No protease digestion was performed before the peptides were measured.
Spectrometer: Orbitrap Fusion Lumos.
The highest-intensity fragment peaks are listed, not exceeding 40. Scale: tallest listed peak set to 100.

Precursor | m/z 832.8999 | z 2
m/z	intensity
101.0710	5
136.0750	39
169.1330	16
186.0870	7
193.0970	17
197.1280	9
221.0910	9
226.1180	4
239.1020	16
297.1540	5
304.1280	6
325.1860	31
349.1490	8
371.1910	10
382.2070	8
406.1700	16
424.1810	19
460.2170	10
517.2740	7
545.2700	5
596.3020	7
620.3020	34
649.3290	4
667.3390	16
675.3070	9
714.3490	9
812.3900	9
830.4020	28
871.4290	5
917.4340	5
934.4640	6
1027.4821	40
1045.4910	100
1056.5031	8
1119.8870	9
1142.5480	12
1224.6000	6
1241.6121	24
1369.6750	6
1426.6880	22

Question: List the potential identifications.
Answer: TPTAPQAYSQPVQGYG, 98%

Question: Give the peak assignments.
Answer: {"239.1020": "y2", "424.1810": "y4", "620.3020": "y6", "371.1910": "b4", "596.3020": "b6", "667.3390": "b7", "830.4020": "b8", "917.4340": "b9", "1045.4910": "b10", "1142.5480": "b11", "1241.6121": "b12", "1369.6750": "b13", "1426.6880": "b14", "221.0910": "y2-H2O", "406.1700": "y4-H2O", "649.3290": "b7-H2O", "812.3900": "b8-H2O", "1027.4821": "b10-H2O", "169.1330": "internal PV-CO", "186.0870": "internal QG", "197.1280": "internal PV", "226.1180": "internal PQ", "297.1540": "internal APQ", "325.1860": "internal QPV", "349.1490": "internal QGY", "382.2070": "internal PVQG", "460.2170": "internal PQAY", "545.2700": "internal PVQGY", "675.3070": "internal PQAYSQ", "101.0710": "imm(Q)", "136.0750": "imm(Y)"}